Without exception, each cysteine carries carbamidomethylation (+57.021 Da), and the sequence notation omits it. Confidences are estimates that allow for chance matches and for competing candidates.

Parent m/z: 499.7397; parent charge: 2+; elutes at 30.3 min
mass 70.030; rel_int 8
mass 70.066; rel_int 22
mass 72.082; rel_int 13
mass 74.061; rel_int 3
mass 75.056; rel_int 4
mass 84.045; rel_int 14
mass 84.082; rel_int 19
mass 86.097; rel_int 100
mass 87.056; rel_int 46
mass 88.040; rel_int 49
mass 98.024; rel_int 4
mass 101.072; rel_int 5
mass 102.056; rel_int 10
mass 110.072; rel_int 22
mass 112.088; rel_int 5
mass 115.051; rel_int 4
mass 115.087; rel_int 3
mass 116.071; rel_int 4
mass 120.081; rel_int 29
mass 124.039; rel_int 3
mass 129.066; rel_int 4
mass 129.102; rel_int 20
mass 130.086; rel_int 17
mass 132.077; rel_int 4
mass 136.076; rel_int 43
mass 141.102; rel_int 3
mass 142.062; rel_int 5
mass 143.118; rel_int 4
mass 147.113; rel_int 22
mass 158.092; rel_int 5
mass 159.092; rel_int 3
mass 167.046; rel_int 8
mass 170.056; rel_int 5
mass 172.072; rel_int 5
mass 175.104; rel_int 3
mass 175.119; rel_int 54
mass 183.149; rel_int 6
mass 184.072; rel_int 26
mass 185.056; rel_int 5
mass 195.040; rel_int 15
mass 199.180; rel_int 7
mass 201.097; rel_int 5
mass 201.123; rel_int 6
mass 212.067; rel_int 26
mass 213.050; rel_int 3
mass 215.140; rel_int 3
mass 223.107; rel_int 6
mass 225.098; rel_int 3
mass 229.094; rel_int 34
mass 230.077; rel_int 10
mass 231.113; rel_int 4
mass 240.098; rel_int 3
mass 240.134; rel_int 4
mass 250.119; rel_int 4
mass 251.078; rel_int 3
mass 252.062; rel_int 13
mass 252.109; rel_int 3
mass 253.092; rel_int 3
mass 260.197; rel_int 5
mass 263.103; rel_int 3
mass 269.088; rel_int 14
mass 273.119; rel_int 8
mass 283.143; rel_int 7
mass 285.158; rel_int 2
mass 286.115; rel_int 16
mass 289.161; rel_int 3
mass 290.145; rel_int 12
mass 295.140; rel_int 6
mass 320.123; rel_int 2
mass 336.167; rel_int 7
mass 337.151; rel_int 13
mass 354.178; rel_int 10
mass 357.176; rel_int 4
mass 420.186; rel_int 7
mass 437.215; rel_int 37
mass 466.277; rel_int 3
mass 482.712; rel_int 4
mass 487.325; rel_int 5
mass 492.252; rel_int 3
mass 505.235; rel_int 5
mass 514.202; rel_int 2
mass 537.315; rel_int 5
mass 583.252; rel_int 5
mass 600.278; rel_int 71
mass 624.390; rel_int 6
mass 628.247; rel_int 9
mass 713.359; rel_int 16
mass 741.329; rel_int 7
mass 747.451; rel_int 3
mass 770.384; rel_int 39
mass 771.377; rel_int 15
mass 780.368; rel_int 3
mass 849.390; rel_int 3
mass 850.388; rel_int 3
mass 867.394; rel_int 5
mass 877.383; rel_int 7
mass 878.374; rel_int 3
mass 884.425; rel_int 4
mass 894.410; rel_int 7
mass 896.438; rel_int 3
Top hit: NNGLYFDR, high
Mods: none
Molecular formula: C44H63N13O14
Monoisotopic mass: 997.4617 Da
Error: +3.1 ppm
Matched intensity: 55%
Neutral mass: 997.465 Da
Order not fixed by the main ion series: none
Annotated peaks: L/I immonium (86.097), a1+ (87.056), D immonium (88.040), R-NH3 immonium (112.088), F immonium (120.081), Y immonium (136.076), y1-NH3+ (158.092), int. NG (172.072), y1+ (175.119), a2+ (201.097), b2-NH3+ (212.067), b2+ (229.094), int. FD (263.103), b3-NH3+ (269.088), y2-NH3+ (273.119), int. NGL (285.158), b3+ (286.115), y2+ (290.145), y3-NH3+ (420.186), y3+ (437.215), y4-NH3+ (583.252), y4+ (600.278), y5+ (713.359), y6+ (770.384), y7-NH3+ (867.394), y7+ (884.425)

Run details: Protein digestion was performed with trypsin. Precursor fragmentation: HCD.